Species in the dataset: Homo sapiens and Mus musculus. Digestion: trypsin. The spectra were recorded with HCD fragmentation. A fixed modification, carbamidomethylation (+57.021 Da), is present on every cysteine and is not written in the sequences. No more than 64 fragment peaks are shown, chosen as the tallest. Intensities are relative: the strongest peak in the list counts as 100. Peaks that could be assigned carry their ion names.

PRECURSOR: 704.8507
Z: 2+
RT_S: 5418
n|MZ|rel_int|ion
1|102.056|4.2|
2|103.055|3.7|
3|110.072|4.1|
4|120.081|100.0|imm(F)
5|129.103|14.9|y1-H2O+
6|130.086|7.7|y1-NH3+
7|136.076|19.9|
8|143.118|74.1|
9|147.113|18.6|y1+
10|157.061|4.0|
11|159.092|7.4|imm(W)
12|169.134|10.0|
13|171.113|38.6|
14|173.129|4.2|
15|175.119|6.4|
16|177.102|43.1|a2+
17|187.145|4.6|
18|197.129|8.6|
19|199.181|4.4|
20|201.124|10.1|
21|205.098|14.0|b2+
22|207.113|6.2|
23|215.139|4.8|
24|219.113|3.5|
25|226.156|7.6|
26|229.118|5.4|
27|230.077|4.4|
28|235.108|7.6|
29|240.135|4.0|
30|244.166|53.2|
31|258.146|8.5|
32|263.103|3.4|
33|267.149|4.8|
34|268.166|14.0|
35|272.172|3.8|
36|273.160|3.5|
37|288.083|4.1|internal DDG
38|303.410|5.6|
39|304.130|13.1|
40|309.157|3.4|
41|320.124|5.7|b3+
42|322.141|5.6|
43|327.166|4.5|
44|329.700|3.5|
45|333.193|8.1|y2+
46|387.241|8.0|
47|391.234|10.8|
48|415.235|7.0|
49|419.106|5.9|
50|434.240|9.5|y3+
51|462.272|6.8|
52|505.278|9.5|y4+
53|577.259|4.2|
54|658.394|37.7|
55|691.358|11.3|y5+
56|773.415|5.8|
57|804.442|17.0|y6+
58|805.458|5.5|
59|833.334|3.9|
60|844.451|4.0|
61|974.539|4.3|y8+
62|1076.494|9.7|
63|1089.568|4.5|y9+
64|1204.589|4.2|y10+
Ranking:
#1 GFDDGIIWATWK [confident]
Molecular formula: C68H93N15O18; Calculated mass: 1407.6823 Da; Backbone bonds with an ion: 9 of 11; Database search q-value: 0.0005; Measured neutral mass: 1407.687 Da; Residues whose order the peaks leave open: G1-F2, G5-I6